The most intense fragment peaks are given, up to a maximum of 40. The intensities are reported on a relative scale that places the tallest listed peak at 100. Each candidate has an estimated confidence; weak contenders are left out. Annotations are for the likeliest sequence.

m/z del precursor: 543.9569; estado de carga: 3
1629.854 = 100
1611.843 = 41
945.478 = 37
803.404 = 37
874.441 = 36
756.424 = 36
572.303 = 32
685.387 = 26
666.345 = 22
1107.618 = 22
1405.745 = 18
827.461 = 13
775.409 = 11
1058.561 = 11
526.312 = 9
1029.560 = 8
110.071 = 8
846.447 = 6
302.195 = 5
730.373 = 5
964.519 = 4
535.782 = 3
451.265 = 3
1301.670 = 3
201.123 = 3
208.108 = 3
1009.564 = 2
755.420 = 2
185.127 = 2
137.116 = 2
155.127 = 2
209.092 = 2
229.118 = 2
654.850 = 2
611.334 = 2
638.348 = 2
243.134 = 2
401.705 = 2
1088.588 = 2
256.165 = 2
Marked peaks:
- 185.127: y(1)
- 572.303: y(6)
- 685.387: y(7)
- 756.424: y(8)
- 827.461: y(9)
- 964.519: y(10)
- 666.345: b(5)
- 803.404: b(6)
- 874.441: b(7)
- 945.478: b(8)
- 1058.561: b(9)
- 638.348: a(5)
- 775.409: a(6)
- 846.447: a(7)
- 1629.854: p
- 243.134: int EL
- 256.165: int AAL
- 110.071: imm H
Peptide call: ER[+10.0083]ELQHAALGGTATR[+10.0083]
Assignment confidence: probable, 85%
Other contenders: none of these (unlikely, 15%)
Modifications: a heavy SILAC label on R2 and a heavy SILAC label on R15
Molecular formula: C54[13C]12H112N16[15N]8O23
Monoisotopic mass: 1628.8498 Da
Share of listed intensity explained: 73%
Backbone bonds with an ion: 6 of 14
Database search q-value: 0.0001
From protein: Secretory carrier-associated membrane protein 3 (SCAMP3, O14828)
Residues: 117-131
Organism: Homo sapiens
Measured neutral mass: 1628.849 Da
Residues the ladder does not order: E1-Q5, G10-T14

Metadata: Taxonomy: Homo sapiens. The sample: strain: Jurkat T cells with heavy-labelled Raji B cells; material: PD-1-OST affinity-purified complexes from cell lysate; extract: Strep-Tactin affinity purification. Digest: trypsin. The mass spectrometer used for acquisition was Orbitrap Fusion Lumos. Fragments with a clear isotope pattern were recalculated as singly charged ions.